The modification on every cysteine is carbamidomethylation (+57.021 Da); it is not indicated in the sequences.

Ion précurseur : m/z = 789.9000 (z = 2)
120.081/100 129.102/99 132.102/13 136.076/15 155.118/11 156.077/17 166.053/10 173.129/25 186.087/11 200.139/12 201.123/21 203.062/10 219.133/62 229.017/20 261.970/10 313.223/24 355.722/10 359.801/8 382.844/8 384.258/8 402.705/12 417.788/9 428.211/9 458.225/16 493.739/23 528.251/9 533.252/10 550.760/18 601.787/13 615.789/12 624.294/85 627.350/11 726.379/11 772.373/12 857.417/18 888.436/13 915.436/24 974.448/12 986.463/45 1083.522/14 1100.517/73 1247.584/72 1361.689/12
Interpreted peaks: 132.102 y1 | 219.133 y2 | 200.139 b2 | 313.223 b3 | 384.258 b4 | 627.350 b6 | 915.436 b8 | 458.225 b8++ | 986.463 b9 | 493.739 b9++ | 1100.517 b10 | 550.760 b10++ | 1247.584 b11 | 624.294 b11++ | 201.123 y2-H2O | 615.789 b11-NH3++ | 186.087 internal-AN | 428.211 internal-IANE | 120.081 immonium F
Assignment: KAIANECQANFISI
P(correct): 0.99
Other possibilities: none
Modified residues: only the fixed ones | Molecular formula: C68H111N19O22S | Calculated monoisotopic mass: 1577.7872 Da | Precursor error: -1.1 ppm | Matched intensity: 62% | Backbone bonds with an ion: 10 of 13 | Organism: Homo sapiens | Precursor neutral mass: 1577.785 Da | Residues the ladder does not order: K1-A2, N5-E6, C7-Q8

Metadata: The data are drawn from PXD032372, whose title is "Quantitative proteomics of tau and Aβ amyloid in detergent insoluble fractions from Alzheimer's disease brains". Source species: Homo sapiens. Digestion protease: Lys-N. Precursors were fragmented using HCD; instrument: Orbitrap Eclipse.